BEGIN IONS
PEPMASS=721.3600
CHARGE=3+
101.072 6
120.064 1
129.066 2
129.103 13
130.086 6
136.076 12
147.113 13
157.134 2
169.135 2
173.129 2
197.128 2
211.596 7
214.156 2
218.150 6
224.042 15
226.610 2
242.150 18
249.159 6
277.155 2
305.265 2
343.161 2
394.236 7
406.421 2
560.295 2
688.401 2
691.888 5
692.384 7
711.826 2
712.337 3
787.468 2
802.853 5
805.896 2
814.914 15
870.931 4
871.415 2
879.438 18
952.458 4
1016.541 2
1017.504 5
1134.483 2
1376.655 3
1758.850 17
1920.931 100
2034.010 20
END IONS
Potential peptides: {"GAIYEGRPNGMNDVKNEVAK": 0.99}
Theoretical neutral mass: 2161.0586 Da | Precursor error: -0.2 ppm | Intensity explained: 76% | Bond coverage: 9 of 19 | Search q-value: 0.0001 | Protein match: Bifunctional malic/malolactic enzyme (ytsJ, O34962) | Residues: 218-237 | Taxon: Bacillus subtilis
What each peak is:
101.072 → a2
129.066 → b2
129.103 → y1-H2O
130.086 → y1-NH3
136.076 → imm(Y)
147.113 → y1
214.156 → a3
218.150 → y2
242.150 → b3
249.159 → IY-CO internal
277.155 → IY internal
343.161 → NEV internal
394.236 → y7++
688.401 → y6
787.468 → y7
814.914 → y15++
870.931 → y16-NH3++
879.438 → y16++
952.458 → y17-NH3++
1016.541 → y9
1017.504 → y18++
1920.931 → y17
2034.010 → y18

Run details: The sample originates from Bacillus subtilis subsp. subtilis str. 168. The study maps protein–protein interactions in Bacillus subtilis by combining in-cell crosslinking MS, co-fractionation MS and AlphaFold-Multimer structure prediction. In this co-fractionation dataset, lysates of cells crosslinked in vivo with DSSO and of untreated cells (three replicates each) were separated by size exclusion chromatography and fractions analysed by label-free LC-MS/MS to compare co-elution profiles. Recorded for this sample: strain: 168. The peptides come from proteins digested with trypsin. Instrument = Q Exactive.